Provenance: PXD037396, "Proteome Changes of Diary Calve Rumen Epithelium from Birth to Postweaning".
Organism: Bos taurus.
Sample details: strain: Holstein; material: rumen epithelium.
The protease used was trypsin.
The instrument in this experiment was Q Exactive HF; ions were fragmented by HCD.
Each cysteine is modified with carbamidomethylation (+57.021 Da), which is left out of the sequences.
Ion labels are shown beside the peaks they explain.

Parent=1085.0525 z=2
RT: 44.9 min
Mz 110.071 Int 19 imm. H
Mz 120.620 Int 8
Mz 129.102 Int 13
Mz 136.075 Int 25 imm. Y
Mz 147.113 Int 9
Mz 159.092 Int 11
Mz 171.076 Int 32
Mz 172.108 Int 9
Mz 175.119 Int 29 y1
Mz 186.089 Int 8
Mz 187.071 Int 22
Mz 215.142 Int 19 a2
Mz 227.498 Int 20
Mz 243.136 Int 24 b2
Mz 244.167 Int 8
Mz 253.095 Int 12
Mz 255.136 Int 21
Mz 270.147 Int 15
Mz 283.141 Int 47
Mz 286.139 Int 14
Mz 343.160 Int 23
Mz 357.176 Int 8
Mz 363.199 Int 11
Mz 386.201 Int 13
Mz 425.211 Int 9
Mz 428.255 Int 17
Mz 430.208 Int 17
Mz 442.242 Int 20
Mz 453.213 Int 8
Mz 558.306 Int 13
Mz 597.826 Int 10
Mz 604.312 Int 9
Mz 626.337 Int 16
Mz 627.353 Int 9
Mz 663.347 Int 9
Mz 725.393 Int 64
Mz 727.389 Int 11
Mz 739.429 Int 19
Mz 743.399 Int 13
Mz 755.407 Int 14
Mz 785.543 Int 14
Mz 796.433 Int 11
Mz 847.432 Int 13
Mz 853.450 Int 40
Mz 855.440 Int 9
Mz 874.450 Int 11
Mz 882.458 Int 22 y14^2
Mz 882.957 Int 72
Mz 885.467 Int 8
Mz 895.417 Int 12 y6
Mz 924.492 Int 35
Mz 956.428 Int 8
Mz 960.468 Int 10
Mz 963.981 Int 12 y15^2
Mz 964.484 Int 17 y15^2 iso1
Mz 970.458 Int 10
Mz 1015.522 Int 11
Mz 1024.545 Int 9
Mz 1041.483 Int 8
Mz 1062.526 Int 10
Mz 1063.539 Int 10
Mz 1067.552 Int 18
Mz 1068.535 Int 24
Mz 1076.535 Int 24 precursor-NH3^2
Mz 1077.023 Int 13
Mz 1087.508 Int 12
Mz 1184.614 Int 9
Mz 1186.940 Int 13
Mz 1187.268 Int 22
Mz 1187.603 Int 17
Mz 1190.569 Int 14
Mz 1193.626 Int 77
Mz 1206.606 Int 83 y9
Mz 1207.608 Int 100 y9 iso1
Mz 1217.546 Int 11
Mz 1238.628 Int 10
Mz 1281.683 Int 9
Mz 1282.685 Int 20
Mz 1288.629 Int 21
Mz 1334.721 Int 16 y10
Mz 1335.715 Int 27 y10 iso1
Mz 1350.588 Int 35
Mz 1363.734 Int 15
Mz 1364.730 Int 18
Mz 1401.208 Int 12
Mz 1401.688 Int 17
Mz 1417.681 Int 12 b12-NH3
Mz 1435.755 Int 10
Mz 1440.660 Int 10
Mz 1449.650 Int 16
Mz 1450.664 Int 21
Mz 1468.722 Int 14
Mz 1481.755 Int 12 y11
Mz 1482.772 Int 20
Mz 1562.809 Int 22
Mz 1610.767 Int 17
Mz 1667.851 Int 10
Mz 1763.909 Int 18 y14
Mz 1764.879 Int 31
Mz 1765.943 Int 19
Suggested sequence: ELYPGQFKPTICHYFIR, 0.90
Mods: only the fixed ones
Elemental formula: C103H149N25O25S
Precursor error: +1.3 ppm
Share of listed intensity explained: 25%
Bonds covered: 7 of 16
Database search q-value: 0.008
Protein's organism: Bos taurus
Precursor neutral mass: 2168.090 Da
Order not fixed by the main ion series: E1-L2, P4-Q6, P9-I11, C12-I16